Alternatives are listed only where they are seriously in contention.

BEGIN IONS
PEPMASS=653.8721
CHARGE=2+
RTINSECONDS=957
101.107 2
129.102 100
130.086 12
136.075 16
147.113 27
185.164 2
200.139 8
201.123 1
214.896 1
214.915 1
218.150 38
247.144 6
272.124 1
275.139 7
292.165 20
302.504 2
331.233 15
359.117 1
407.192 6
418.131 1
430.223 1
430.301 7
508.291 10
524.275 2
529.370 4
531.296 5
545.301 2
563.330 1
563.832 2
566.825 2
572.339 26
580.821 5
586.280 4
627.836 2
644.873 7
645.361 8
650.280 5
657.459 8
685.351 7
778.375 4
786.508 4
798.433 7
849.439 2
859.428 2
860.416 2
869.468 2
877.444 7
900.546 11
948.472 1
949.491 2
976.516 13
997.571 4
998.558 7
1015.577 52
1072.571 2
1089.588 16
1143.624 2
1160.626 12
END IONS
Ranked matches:
- YKDNEKVVIAK: 99%
PTMs: none
Formula: C59H99N15O18
Error: +0.3 ppm
Explained intensity: 90%
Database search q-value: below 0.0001
Neutral mass: 1305.730 Da
Assignments: y1-H2O at 129.102, y9 at 1015.577, y2 at 218.150, y1 at 147.113, y10 2+ at 572.339, b2 at 292.165, b9 at 1089.588, imm Y at 136.075, y3 at 331.233, b8 at 976.516, y1-NH3 at 130.086, b10 at 1160.626, y8 at 900.546, y9 2+ at 508.291, precursor-NH3 2+ at 645.361, y2-H2O at 200.139, y6 at 657.459, precursor-H2O 2+ at 644.873, b2-NH3 at 275.139, y4 at 430.301, y9-NH3 at 998.558, b7 at 877.444, b3 at 407.192, b10 2+ at 580.821, b5 at 650.280, b6 at 778.375, y7 at 786.508, y5 at 529.370, y9-H2O at 997.571, b7-H2O at 859.428, b9 2+ at 545.301, imm K at 101.107, b9-NH3 at 1072.571, y10-NH3 2+ at 563.832, b7-NH3 at 860.416, y10-H2O 2+ at 563.330, y2-NH3 at 201.123, b7-H2O 2+ at 430.223, internal DNE at 359.117

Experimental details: In terms of species, the sample is from Nasonia vitripennis. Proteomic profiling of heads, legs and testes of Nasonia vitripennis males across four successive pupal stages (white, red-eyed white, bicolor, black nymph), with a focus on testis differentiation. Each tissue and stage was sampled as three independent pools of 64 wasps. Cleavage enzyme: trypsin. Spectrometer: Q Exactive HF.